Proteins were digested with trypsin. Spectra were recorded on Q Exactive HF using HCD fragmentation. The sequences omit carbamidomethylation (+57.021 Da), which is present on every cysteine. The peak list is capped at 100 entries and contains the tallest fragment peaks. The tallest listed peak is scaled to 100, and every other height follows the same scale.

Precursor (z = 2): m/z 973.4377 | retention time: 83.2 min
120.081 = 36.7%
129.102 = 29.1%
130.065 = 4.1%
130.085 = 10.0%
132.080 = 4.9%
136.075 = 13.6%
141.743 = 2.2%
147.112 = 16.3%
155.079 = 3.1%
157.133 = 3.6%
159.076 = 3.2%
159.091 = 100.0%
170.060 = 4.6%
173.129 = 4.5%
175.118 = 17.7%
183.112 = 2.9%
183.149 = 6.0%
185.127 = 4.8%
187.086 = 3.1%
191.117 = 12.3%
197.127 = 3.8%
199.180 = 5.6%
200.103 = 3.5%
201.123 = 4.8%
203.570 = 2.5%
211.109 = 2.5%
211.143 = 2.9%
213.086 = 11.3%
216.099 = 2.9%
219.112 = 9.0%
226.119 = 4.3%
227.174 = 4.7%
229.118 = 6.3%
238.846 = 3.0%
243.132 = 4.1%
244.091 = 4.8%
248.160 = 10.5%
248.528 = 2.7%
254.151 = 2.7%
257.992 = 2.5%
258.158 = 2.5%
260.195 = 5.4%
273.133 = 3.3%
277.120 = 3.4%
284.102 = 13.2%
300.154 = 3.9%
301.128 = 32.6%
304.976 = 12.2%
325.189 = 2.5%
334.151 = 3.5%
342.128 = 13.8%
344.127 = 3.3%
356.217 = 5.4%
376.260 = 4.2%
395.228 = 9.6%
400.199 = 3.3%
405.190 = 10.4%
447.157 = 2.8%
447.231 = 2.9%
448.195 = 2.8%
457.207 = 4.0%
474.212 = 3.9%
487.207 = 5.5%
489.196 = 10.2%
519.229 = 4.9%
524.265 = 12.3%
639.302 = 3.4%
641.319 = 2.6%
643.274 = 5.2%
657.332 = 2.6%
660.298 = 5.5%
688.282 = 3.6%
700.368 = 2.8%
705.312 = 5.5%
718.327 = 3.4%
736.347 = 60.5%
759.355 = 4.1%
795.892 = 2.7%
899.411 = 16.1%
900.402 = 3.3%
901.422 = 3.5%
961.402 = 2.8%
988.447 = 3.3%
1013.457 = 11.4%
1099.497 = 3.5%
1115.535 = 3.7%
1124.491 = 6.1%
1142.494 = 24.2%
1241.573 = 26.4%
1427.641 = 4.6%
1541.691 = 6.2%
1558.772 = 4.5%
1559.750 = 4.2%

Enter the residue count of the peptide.
It contains 15 residues.

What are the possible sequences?
AFWNWVENYPDEFTK (near certain, 99%)

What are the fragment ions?
120.08 -> imm. F; 129.10 -> y_1-H2O+; 130.09 -> y_1-NH3+; 136.08 -> imm. Y; 147.11 -> y_1+; 159.09 -> imm. W; 191.12 -> a_2+; 201.12 -> internal-VE-CO; 211.11 -> internal-VE-H2O; 213.09 -> internal-PD; 216.10 -> internal-EN-CO; 219.11 -> b_2+; 229.12 -> internal-VE; 244.09 -> internal-EN; 248.16 -> y_2+; 273.13 -> internal-WN-CO; 277.12 -> internal-EF; 301.13 -> internal-WN; 342.13 -> internal-PDE; 395.23 -> y_3+; 400.20 -> internal-NWV; 405.19 -> b_3+; 448.20 -> internal-FWN; 487.21 -> internal-WNW; 489.20 -> internal-PDEF; 519.23 -> b_4+; 524.27 -> y_4+; 639.30 -> y_5+; 688.28 -> b_5-NH3+; 705.31 -> b_5+; 736.35 -> y_6+; 899.41 -> y_7+; 1013.46 -> y_8+; 1124.49 -> y_9-H2O+; 1142.49 -> y_9+; 1241.57 -> y_10+; 1427.64 -> y_11+; 1541.69 -> y_12+

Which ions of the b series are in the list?
b2, b3, b4 and b5.